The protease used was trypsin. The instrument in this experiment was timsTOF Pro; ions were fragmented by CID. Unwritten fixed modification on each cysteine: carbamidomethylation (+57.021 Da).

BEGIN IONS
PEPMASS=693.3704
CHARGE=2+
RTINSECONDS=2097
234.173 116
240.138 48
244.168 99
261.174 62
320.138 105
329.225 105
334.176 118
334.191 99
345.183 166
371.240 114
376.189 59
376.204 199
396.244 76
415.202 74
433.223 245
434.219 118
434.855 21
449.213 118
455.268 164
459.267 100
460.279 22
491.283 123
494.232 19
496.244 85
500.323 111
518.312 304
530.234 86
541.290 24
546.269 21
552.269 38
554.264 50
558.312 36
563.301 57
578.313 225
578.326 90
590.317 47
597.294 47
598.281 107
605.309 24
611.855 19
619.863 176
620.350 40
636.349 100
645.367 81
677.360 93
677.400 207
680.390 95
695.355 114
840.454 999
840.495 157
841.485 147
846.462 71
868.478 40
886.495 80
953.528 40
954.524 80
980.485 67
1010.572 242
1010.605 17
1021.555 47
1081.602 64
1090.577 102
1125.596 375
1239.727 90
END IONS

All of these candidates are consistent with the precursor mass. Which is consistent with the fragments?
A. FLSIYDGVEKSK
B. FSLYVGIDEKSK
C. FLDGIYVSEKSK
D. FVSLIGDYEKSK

C
Matching b and y ions: 3 for A, 1 for B, 7 for C and 2 for D.

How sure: very strong
Fragment annotation:
840.454,y7
1125.596,y10
1010.572,y9
578.313,y5
491.283,y4
334.176,GIY internal
415.202,b4-H2O
376.189,b3
563.301,y10++
953.528,y8